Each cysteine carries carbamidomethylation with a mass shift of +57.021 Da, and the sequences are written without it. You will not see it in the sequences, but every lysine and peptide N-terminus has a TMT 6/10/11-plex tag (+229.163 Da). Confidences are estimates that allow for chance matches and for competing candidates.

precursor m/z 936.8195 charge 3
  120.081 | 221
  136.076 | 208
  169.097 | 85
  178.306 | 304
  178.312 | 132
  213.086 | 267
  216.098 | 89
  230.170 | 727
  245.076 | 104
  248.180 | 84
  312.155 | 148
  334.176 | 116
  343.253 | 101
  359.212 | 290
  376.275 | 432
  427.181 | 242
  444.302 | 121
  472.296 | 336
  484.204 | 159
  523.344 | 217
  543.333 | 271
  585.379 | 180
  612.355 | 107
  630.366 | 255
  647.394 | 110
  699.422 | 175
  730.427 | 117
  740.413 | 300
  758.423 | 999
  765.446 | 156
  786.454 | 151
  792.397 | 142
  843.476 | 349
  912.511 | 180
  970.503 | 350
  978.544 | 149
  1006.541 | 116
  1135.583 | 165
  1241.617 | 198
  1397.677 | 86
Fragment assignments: 376.275 is y1 | 523.344 is y2 | 765.446 is y4 | 912.511 is y5 | 359.212 is b1 | 472.296 is b2 | 585.379 is b3 | 699.422 is b4 | 786.454 is b5 | 843.476 is b6 | 1006.541 is b7 | 1135.583 is b8 | 1397.677 is b10 | 444.302 is a2 | 978.544 is a7 | 120.081 is immonium F | 136.076 is immonium Y | 230.170 is intact tag
Peptide call: ELLNSGYEFDEGSIIFNQFK
How sure: 99%
Mods: only the fixed ones
Calculated mass: 2807.4424 Da
Explained intensity: 48%
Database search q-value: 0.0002
Precursor neutral mass: 2807.437 Da
Specificity: one end was not made by the enzyme
Residues the ladder does not order: F9-D10, E11-I15, N17-Q18

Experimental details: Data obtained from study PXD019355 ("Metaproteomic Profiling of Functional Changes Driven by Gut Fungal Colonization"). Sample from Mus musculus. Jejunal tissue lysed by bead-beating, trypsin digested, TMT 6-plex labelled, C18 nanoLC 120 min gradient, Orbitrap Fusion Lumos with MS2 and MS3 (SPS) acquisition. The sample: material: jejunal tissue. Peptides were generated by digestion with trypsin. The mass spectrometer used was Orbitrap Fusion Lumos, with HCD as the fragmentation method.